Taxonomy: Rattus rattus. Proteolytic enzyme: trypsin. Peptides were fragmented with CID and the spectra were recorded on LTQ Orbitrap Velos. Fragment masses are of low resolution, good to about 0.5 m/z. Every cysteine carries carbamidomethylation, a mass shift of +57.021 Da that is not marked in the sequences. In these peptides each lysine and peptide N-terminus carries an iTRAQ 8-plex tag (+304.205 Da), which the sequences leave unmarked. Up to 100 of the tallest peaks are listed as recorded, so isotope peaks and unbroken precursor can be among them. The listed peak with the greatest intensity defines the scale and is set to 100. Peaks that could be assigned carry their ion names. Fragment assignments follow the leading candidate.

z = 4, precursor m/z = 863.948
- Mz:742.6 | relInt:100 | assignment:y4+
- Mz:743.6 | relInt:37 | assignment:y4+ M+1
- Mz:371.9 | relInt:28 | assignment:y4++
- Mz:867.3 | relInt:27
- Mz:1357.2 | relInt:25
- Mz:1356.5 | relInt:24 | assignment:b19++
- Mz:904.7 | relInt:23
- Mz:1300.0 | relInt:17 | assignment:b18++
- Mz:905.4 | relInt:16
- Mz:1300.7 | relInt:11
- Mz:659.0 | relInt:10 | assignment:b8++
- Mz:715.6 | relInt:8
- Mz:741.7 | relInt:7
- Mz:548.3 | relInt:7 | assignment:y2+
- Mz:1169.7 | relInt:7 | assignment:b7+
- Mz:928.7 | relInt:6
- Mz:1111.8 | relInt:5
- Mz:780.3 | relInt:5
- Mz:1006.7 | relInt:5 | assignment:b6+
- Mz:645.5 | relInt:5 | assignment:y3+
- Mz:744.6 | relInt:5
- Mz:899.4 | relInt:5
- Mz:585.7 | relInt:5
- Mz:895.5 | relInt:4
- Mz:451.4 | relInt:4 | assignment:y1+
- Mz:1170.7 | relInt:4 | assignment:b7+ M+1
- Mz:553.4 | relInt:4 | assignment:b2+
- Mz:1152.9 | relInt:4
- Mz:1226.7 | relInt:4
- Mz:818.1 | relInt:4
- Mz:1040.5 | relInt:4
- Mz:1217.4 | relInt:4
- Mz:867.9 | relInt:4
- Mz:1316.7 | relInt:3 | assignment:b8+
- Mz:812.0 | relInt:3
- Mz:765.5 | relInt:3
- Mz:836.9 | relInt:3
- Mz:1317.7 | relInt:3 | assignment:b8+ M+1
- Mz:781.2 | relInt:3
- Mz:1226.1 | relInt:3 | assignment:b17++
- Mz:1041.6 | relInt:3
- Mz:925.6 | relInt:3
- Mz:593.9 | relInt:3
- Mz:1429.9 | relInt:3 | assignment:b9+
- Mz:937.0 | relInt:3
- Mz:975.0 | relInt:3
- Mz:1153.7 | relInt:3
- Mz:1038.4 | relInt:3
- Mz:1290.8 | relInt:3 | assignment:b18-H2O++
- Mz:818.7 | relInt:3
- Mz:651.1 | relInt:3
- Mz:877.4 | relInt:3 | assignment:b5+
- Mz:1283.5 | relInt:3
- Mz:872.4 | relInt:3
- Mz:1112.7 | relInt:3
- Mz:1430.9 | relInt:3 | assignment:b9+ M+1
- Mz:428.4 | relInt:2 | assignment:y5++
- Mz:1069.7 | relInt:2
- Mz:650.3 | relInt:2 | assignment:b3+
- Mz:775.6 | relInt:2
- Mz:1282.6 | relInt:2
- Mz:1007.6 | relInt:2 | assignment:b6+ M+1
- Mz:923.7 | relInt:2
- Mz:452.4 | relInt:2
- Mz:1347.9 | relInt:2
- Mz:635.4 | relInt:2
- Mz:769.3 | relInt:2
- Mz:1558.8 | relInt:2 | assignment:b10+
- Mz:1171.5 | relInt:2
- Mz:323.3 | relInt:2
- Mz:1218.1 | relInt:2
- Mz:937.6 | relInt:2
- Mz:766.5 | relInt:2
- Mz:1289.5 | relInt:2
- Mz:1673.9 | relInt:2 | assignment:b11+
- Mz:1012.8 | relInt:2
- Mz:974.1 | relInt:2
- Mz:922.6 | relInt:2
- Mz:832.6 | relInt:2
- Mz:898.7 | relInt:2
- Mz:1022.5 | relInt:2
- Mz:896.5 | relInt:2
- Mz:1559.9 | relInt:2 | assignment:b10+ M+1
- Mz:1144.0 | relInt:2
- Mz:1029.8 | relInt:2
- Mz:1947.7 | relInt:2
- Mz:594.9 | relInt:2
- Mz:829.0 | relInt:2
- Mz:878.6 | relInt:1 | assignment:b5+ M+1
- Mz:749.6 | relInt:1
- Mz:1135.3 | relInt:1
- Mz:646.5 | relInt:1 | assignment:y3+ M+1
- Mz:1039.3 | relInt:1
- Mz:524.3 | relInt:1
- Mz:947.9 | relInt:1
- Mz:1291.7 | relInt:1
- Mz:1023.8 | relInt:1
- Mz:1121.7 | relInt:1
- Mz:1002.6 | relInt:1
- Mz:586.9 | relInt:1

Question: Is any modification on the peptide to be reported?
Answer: Yes - oxidation on M15.

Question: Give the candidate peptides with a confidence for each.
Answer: TFPVQEYFLEDCIQM(ox)TQFIPPPK
P(correct): 99%

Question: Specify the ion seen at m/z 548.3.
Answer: The m/z 548.3 peak is y2+, meaning the last 2 residues (PK), charge 1+.

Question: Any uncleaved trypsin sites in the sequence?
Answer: No, none.

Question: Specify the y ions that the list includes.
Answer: y1, y2, y3, y4 and y5.